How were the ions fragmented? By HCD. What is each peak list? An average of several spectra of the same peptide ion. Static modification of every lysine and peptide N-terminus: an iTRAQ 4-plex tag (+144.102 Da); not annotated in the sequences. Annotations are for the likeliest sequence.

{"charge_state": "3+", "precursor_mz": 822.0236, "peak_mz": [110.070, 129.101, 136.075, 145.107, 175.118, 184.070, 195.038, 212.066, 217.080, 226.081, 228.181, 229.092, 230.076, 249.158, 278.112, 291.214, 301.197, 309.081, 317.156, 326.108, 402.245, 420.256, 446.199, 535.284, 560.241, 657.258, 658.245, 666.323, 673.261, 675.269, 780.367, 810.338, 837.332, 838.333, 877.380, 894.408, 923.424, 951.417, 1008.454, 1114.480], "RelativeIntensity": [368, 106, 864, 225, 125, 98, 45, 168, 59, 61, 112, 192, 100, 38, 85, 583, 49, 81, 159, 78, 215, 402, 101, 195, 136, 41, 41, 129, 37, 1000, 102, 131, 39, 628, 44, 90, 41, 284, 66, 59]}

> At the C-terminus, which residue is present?
Lysine [K].

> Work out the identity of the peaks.
291.21 = y1 +K | 420.26 = y2 +E | 535.28 = y3 +D | 666.32 = y4 +M | 780.37 = y5 +N | 894.41 = y6 +N | 1008.45 = y7 +N | 317.16 = b2 +GD | 446.20 = b3 +E | 560.24 = b4 +N | 675.27 = b5 +D | 838.33 = b6 +Y | 951.42 = b7 +I | 1114.48 = b8 +Y | 402.25 = y2-18 | 877.38 = y6-17 | 657.26 = b5-18 | 658.25 = b5-17 | 810.34 = a6 | 923.42 = a7 | 229.09 = internal NN | 230.08 = internal ND | 278.11 = internal YN | 136.08 = imm. Y | 145.11 = intact tag

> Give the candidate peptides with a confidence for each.
GDENDYIYNNNNNNMDEK
How sure: 99%

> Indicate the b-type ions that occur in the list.
b2, b3, b4, b5, b6, b7 and b8.

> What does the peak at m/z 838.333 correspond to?
The peak at m/z 838.333 comes from b6, that is, the first 6 residues (GDENDY), charge 1+.

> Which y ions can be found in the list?
y1, y2, y3, y4, y5, y6 and y7.